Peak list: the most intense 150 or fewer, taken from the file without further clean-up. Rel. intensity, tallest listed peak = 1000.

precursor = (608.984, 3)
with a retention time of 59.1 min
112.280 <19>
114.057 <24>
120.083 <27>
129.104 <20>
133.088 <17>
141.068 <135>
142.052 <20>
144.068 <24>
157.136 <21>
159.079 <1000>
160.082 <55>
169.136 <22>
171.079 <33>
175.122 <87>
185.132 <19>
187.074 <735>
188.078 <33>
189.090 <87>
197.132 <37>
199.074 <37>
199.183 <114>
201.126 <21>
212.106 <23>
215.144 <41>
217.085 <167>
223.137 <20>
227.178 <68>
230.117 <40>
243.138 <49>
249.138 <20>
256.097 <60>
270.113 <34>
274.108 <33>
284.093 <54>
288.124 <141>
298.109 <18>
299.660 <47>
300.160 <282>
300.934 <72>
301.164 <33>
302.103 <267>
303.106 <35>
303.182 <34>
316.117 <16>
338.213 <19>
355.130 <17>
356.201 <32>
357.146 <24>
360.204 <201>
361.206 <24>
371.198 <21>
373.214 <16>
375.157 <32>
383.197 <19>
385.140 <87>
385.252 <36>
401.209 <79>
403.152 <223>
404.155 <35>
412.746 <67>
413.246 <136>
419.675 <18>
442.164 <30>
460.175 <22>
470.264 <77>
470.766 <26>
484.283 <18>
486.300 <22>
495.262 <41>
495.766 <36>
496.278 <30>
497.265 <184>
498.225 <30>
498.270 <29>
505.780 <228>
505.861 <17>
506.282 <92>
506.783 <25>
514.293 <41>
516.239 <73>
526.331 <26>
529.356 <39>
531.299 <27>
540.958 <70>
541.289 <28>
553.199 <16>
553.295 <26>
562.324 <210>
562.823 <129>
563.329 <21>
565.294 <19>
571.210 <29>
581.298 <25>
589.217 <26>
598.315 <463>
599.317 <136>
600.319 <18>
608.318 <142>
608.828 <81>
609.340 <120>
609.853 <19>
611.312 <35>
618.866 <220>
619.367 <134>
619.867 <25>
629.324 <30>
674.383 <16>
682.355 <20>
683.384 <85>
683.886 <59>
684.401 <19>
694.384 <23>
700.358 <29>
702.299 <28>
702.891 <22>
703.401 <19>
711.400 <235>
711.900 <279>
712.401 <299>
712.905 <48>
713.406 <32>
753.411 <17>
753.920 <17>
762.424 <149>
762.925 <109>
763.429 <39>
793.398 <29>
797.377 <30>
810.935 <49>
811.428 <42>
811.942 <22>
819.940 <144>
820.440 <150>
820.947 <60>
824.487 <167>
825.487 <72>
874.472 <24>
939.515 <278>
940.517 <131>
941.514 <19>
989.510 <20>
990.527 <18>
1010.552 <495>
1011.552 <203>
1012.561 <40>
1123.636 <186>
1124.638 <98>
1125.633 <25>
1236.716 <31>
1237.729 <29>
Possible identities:
1) DADTGELLADLITHGQR - secure
Modifications: none
Intensity explained: 83%
Residues whose order the peaks leave open: D1-A2
Peak identities: 157.136 (internal LA-CO), 159.079 (a2+), 160.082 (a2+ 13C), 175.122 (y1+), 185.132 (internal LA), 187.074 (b2+), 188.078 (b2+ 13C), 189.090 (internal DT-CO), 197.132 (internal IT-H2O), 199.074 (internal DT-H2O), 199.183 (internal LL-CO), 215.144 (internal IT), 217.085 (internal DT), 227.178 (internal LL), 243.138 (internal EL), 249.138 (y4++), 270.113 (internal ADT-H2O), 274.108 (a3+), 284.093 (b3-H2O+), 288.124 (internal ADT), 299.660 (y5++), 300.160 (internal GEL), 301.164 (internal GEL 13C), 302.103 (b3+), 303.106 (b3+ 13C), 303.182 (y2+), 356.201 (y6++), 360.204 (y3+), 361.206 (y3+ 13C), 375.157 (a4+), 385.140 (b4-H2O+), 401.209 (internal TGEL), 403.152 (b4+), 404.155 (b4+ 13C), 412.746 (y7++), 413.246 (internal GELL), 442.164 (b5-H2O+), 460.175 (b5+), 470.264 (y8++), 470.766 (y8++ 13C), 497.265 (y4+), 498.270 (y4+ 13C), 505.780 (y9++), 506.282 (y9++ 13C), 506.783 (y9++ 13C2), 562.324 (y10++), 562.823 (y10++ 13C), 563.329 (y10++ 13C2), 571.210 (b6-H2O+), 589.217 (b6+), 598.315 (y5+), 599.317 (y5+ 13C), 600.319 (y5+ 13C2), 618.866 (y11++), 619.367 (y11++ 13C), 619.867 (y11++ 13C2), 674.383 (y12-H2O++), 683.384 (y12++), 683.886 (y12++ 13C), 702.299 (b7+), 702.891 (y13-H2O++), 711.400 (y6+), 711.900 (y13++), 712.401 (y13++ 13C), 712.905 (y13++ 13C2), 713.406 (y13++ 13C3), 753.411 (y14-H2O++), 753.920 (y14-H2O++ 13C), 762.424 (y14++), 762.925 (y14++ 13C), 763.429 (y14++ 13C2), 797.377 (b8-H2O+), 810.935 (y15-H2O++), 819.940 (y15++), 820.440 (y15++ 13C), 820.947 (y15++ 13C2), 824.487 (y7+), 825.487 (y7+ 13C), 939.515 (y8+), 940.517 (y8+ 13C), 941.514 (y8+ 13C2), 1010.552 (y9+), 1011.552 (y9+ 13C), 1012.561 (y9+ 13C2), 1123.636 (y10+), 1124.638 (y10+ 13C), 1125.633 (y10+ 13C2), 1236.716 (y11+), 1237.729 (y11+ 13C)

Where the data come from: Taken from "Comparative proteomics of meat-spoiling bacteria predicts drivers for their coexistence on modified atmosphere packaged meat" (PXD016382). The sample: material: bacterial cells; medium: meat simulation medium; time: exponential growth phase. Peptides were generated by digestion with trypsin. The peptide ions were fragmented by HCD; the mass spectrometer was Q Exactive HF-X.